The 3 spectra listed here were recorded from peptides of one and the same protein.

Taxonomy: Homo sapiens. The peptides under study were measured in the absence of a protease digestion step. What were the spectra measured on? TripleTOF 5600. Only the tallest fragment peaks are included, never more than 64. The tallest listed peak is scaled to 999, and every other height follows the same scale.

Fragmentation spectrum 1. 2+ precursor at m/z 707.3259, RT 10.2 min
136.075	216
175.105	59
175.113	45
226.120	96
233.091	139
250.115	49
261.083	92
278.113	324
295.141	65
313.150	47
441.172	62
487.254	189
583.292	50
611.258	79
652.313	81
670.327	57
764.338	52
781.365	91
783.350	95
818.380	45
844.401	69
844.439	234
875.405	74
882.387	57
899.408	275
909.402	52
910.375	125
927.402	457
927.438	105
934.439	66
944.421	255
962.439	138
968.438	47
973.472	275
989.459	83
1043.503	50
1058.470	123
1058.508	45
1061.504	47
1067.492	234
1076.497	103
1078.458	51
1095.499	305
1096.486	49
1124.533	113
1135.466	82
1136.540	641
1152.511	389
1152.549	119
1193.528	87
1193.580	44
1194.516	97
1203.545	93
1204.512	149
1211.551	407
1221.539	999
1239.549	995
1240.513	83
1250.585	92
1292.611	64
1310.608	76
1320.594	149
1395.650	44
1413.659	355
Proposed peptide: YNYEGRGSPAGSVG [99%]
Fragment annotation: Imm-Y (136.075) | y2 (175.105) | internal-PAG (226.120) | a2 (250.115) | b2-NH3 (261.083) | b2 (278.113) | internal-GSPA (313.150) | b3 (441.172) | y6 (487.254) | b12-H2O²⁺ (611.258) | b6 (783.350) | y10 (844.439) | a8 (899.408) | b8-H2O (909.402) | b8-NH3 (910.375) | b8 (927.402) | y11 (973.472) | a10 (1067.492) | b10-NH3 (1078.458) | b10 (1095.499) | b11-NH3 (1135.466) | y12 (1136.540) | b11 (1152.511) | a12 (1211.551) | b12-H2O (1221.539) | b12 (1239.549) | y13 (1250.585) | b13-H2O (1320.594)

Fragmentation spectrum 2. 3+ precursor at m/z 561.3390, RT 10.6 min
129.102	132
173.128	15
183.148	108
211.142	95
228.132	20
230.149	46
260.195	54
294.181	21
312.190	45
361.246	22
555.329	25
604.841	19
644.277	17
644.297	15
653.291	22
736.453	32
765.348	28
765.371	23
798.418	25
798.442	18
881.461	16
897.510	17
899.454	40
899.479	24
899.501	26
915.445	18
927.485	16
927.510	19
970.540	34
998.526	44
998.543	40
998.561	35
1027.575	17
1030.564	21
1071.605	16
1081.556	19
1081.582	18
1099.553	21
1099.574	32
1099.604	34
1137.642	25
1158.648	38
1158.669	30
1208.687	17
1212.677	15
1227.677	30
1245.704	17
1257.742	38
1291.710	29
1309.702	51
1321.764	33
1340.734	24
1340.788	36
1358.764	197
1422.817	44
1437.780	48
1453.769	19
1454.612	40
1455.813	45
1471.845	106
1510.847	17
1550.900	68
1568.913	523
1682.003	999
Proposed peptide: IPITVKDRAGQAATKL [99%]
Fragment annotation: a2 (183.148) | b2 (211.142) | y2 (260.195) | internal-PIT-H2O (294.181) | internal-PIT (312.190) | y3 (361.246) | parent-H2O³⁺ (555.329) | y9-H2O (897.510) | y10 (1030.564) | y11 (1158.669) | y12 (1257.742) | b13 (1321.764) | y13-H2O (1340.788) | y13 (1358.764) | b14 (1422.817) | y14 (1471.845) | b15 (1550.900) | y15 (1568.913) | parent (1682.003)

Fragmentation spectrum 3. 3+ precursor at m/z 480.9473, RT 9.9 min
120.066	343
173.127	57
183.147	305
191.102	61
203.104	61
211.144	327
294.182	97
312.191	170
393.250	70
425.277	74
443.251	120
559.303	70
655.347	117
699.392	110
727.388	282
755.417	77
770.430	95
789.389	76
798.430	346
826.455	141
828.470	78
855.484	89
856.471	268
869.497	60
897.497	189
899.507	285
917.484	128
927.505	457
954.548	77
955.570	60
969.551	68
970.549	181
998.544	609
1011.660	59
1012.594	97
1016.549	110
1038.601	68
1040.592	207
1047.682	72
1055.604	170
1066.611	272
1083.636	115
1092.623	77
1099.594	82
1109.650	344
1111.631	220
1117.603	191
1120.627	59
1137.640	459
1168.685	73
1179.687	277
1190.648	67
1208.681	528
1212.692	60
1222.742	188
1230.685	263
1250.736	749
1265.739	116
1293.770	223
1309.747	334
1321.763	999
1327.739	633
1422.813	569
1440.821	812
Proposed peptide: IPITVKDRAGQAAT [99%]
Fragment annotation: y1 (120.066) | a2 (183.147) | y2 (191.102) | b2 (211.144) | internal-PIT-H2O (294.182) | internal-PIT (312.191) | b4 (425.277) | y13³⁺ (443.251) | y11²⁺ (559.303) | y8 (789.389) | y9 (917.484) | y10-H2O (998.544) | y10 (1016.549) | y11-H2O (1099.594) | y11 (1117.603) | b11 (1179.687) | y12 (1230.685) | b12 (1250.736) | a13 (1293.770) | b13 (1321.763) | y13 (1327.739) | parent (1440.821)

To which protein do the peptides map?
Desmocollin-3 (DSC3, Q14574).

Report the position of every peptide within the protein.
IPITVKDRAGQAAT (648-661), IPITVKDRAGQAATKL (648-663), YNYEGRGSPAGSVG (852-865).

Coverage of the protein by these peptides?
They cover 30 of 896 residues (3%).